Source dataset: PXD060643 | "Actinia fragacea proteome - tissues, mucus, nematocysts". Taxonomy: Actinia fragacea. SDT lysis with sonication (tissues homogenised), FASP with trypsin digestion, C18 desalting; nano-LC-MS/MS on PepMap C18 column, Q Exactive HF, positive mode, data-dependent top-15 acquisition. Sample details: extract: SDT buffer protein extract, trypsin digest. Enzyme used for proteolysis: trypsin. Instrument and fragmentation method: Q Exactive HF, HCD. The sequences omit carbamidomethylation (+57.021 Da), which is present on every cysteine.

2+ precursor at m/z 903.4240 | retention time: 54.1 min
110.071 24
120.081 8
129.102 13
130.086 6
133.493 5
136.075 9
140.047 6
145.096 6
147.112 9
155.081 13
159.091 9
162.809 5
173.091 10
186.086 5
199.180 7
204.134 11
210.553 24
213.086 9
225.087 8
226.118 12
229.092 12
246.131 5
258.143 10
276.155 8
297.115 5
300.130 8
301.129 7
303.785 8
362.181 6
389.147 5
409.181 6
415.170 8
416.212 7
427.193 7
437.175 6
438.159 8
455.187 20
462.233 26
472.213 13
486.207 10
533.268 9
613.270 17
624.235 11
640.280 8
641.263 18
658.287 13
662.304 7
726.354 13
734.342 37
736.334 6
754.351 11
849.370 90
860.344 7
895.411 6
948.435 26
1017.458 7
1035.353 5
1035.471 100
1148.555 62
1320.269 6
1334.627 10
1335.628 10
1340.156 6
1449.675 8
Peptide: ATANNWISVN[+0.9840]GGSAWEK (firm, 99%)
Theoretical neutral mass: 1804.8380 Da
Precursor mass error: -2.5 ppm
Backbone bonds with an ion: 11 of 16
Protein: Neutral and basic amino acid transport protein rBAT-like (LOC116304662, A0A6P8ITS1)
Neutral mass: 1804.833 Da
Peak assignments:
110.071 24 none
120.081 8 none
129.102 13 y1-H2O
130.086 6 y1-NH3
133.493 5 none
136.075 9 none
140.047 6 none
145.096 6 a2
147.112 9 y1
155.081 13 b2-H2O
159.091 9 imm. W
162.809 5 none
173.091 10 b2
186.086 5 int AN
199.180 7 none
204.134 11 none
210.553 24 none
213.086 9 none
225.087 8 none
226.118 12 b3-H2O
229.092 12 int NN
246.131 5 none
258.143 10 y2-H2O
276.155 8 y2
297.115 5 none
300.130 8 int ANN
301.129 7 int NW
303.785 8 none
362.181 6 none
389.147 5 none
409.181 6 none
415.170 8 int NNW
416.212 7 none
427.193 7 none
437.175 6 none
438.159 8 none
455.187 20 b5-NH3
462.233 26 y3
472.213 13 b5
486.207 10 int ANNW
533.268 9 y4
613.270 17 none
624.235 11 none
640.280 8 b6-H2O
641.263 18 b6-NH3
658.287 13 b6
662.304 7 none
726.354 13 none
734.342 37 y7
736.334 6 none
754.351 11 b7-NH3
849.370 90 y8
860.344 7 none
895.411 6 none
948.435 26 y9
1017.458 7 y10-H2O
1035.353 5 none
1035.471 100 y10
1148.555 62 y11
1320.269 6 none
1334.627 10 y12
1335.628 10 y12 13C
1340.156 6 none
1449.675 8 none